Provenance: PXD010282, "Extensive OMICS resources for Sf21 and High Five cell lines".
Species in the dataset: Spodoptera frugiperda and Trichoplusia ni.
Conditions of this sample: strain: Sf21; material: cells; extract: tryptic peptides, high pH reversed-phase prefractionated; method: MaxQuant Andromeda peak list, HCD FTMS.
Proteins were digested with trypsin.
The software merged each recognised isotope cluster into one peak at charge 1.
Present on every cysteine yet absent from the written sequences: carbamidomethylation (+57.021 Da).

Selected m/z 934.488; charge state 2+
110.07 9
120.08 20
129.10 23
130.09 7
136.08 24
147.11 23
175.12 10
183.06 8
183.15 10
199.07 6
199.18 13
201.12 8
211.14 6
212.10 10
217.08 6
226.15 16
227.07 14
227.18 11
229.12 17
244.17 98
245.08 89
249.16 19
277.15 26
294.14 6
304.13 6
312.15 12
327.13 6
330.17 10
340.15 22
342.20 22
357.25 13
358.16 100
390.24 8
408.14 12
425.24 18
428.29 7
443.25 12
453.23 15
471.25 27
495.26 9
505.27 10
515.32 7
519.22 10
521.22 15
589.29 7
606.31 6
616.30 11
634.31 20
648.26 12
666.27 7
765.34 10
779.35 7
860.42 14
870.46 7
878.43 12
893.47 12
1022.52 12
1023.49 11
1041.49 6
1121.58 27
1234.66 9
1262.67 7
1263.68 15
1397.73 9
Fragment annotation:
y1+ +K 147.11
y2+ +P 244.17
y3+ +I 357.25
y4+ +A 428.29
y5+ +S 515.32
y8+ +SQY 893.47
y9+ +E 1022.52
y10+ +V 1121.58
y11+ +I 1234.66
y12+ +Y 1397.73
b2+ +ED 245.08
b3+ +L 358.16
b4+ +I 471.25
b5+ +Y 634.31
y1-H2O+ 129.10
y1-NH3+ 130.09
y2-H2O+ 226.15
b2-H2O+ 227.07
b3-H2O+ 340.15
b4-H2O+ 453.23
b5-H2O+ 616.30
a2+ 217.08
a3+ 330.17
a4+ 443.25
a5+ 606.31
int IP-CO 183.15
int LI-CO 199.18
int DL-CO 201.12
int IP 211.14
int LI 227.18
int DL 229.12
int IY-CO 249.16
int IY 277.15
int DLI 342.20
int LIY 390.24
int DLIY 505.27
Imm-Y 136.08
Candidates, best first:
1. EDLIYIVESQYSAIPK 95%
Modified residues: none | Monoisotopic mass: 1866.9615 Da | Intensity explained: 74% | Bond coverage: 12 of 15 | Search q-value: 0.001 | Organism: Spodoptera frugiperda